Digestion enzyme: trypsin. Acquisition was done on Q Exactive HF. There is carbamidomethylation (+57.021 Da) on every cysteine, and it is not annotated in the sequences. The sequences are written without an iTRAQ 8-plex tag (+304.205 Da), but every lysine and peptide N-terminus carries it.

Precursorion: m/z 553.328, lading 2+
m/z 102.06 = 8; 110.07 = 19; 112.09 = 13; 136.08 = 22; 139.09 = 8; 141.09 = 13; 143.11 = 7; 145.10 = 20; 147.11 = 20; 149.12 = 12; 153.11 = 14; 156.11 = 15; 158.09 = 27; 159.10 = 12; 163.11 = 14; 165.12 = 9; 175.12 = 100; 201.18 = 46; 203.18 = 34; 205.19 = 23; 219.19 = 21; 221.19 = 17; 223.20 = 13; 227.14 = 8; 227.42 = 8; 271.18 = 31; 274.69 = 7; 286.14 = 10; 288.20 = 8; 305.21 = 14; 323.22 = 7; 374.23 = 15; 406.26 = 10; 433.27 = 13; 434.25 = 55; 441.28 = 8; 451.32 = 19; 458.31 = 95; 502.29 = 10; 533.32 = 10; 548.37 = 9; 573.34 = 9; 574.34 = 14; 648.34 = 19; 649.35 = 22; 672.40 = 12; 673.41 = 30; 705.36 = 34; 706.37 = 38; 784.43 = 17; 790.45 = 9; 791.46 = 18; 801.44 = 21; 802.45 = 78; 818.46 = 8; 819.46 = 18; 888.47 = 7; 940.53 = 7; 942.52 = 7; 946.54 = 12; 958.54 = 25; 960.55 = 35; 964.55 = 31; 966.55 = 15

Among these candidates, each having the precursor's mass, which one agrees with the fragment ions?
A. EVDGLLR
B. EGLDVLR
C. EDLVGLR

Answer A: EVDGLLR. b and y ions matched: 10 for A, 6 for B and 5 for C.

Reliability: high
Identified fragments: [(175.12, "y1 +R"), (288.20, "y2 +L"), (458.31, "y4 +GL"), (573.34, "y5 +D"), (672.40, "y6 +V"), (434.25, "b1 +E"), (533.32, "b2 +V"), (648.34, "b3 +D"), (705.36, "b4 +G"), (818.46, "b5 +L"), (158.09, "y1-NH3"), (271.18, "y2-NH3"), (441.28, "y4-NH3"), (406.26, "a1"), (790.45, "a5"), (286.14, "internal-DGL"), (102.06, "imm. E"), (112.09, "imm. R-NH3")]